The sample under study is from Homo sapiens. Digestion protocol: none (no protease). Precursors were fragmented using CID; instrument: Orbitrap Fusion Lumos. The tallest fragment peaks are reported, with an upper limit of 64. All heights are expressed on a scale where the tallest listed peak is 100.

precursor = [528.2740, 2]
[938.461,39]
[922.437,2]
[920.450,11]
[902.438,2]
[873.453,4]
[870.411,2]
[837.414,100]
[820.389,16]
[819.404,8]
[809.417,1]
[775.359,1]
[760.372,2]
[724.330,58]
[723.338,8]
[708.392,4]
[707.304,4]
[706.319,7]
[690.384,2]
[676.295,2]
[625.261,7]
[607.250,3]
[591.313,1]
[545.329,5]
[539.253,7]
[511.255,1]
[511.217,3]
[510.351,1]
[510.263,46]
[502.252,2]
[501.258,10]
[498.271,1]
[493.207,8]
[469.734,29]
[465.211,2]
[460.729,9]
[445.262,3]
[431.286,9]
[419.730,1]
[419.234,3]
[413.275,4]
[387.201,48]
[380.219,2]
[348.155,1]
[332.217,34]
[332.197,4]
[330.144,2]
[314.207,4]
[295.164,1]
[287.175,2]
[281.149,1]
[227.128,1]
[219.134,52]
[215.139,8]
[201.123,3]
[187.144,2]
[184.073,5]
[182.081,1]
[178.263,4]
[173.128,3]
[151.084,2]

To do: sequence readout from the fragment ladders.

In neutral form, the 2+ precursor at m/z 528.2740 has a mass of 1054.533 Da.

Series: y; read from: C-terminus; start: water plus a proton (19.018):
y2 219.134: +200.116 = a mass that would fit L/I + S, or T + V
y3 332.217: +113.083 = L/I
y4 431.286: +99.069 = V
y5 545.329: +114.043 = N
y6 708.392: +163.063 = Y
MH+ exceeds the last y ion by 347.15, corresponding to an open gap

The b-ion series, read from the N-terminus, with a start of 1.007 (one proton):
b? 348.155: +347.148 = an open gap
b? 511.217: +163.062 = Y
b? 625.261: +114.044 = N
b? 724.330: +99.069 = V
b? 837.414: +113.084 = L/I
b? 938.461: +101.047 = T
Gap between the last b ion and the whole peptide (MH+, less water): 99.07 = V

Combined: (347.148 Da)YNVLTV. These steps give only the mass of each gap. Any L could be I.

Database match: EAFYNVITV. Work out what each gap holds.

347.148 = EAF (calculated 347.148)
The peptide's calculated mass is 1054.534 Da.

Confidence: confident, 99%
Ions assigned: {"IT-CO internal": 187.144, "y2-H2O+": 201.123, "IT internal": 215.139, "y2+": 219.134, "y3-H2O+": 314.207, "b3-H2O+": 330.144, "y3+": 332.217, "b3+": 348.155, "y4-H2O+": 413.275, "y4+": 431.286, "b4-H2O+": 493.207, "b4+": 511.217, "y5+": 545.329, "b5-H2O+": 607.250, "b5+": 625.261, "y6-H2O+": 690.384, "b6-H2O+": 706.319, "b6-NH3+": 707.304, "y6+": 708.392, "b6+": 724.330, "a7+": 809.417, "b7-H2O+": 819.404, "b7-NH3+": 820.389, "b7+": 837.414, "b8-H2O+": 920.450, "b8+": 938.461}
Probable co-eluting peptide: AIFPSPM(+15.99)LY (2+, m/z 527.77): y1+ 182.081, y2+ 295.164, b3+ 332.197, y4+ 539.253, y6+ 723.338, b7+ 760.372, y7+ 870.411, b8+ 873.453